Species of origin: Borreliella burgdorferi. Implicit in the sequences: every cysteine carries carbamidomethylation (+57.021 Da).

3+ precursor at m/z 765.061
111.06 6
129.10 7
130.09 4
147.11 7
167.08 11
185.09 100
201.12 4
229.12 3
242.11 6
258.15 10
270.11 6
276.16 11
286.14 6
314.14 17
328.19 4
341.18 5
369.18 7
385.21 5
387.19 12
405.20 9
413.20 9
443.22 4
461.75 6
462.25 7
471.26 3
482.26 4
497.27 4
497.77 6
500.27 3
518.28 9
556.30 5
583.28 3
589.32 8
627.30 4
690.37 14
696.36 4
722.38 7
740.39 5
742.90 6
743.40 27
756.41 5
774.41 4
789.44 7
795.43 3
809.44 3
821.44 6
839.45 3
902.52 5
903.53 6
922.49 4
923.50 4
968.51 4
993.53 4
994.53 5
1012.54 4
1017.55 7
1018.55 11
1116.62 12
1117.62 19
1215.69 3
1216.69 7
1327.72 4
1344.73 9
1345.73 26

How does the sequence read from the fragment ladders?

Neutral mass 2292.161 Da (precursor m/z 765.061, 3+).

y ladder from the C-terminus, baseline water + proton = 19.018:
y1 147.11: +128.09 = K
y2 276.16: +129.05 = E
y3 405.20: +129.04 = E
y4 518.28: +113.08 = L/I
y5 589.32: +71.04 = A
y6 690.37: +101.05 = T
y7 789.44: +99.07 = V
y8 902.52: +113.08 = L/I
y9 1017.55: +115.03 = D
y10 1116.62: +99.07 = V
y11 1215.69: +99.07 = V
y12 1344.73: +129.04 = E
Difference between MH+ and the last y ion: 948.44 = a gap, not read here

Reading, N- to C-terminus: <948.44>EVVDLVTALEEK (unresolved stretches are given as masses). Any L could be I.

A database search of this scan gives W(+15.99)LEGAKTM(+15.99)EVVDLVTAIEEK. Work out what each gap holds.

Gap 948.44 -> W(+15.99)LEGAKTM(+15.99) (948.438)
Calculated mass 2292.156 Da; observed 2292.161 Da.

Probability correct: 0.99
Assigned peaks:
ion	m/z
y1	147.11
y2	276.16
y3	405.20
y4	518.28
y5	589.32
y6	690.37
y7	789.44
y8	902.52
y9	1017.55
y10	1116.62
y11	1215.69
y12	1344.73
y1-H2O	129.10
y1-NH3	130.09
y2-H2O	258.15
y3-H2O	387.19
y4-H2O	500.27
internal EVV	328.19
internal EVVD	443.22
y8+i	903.53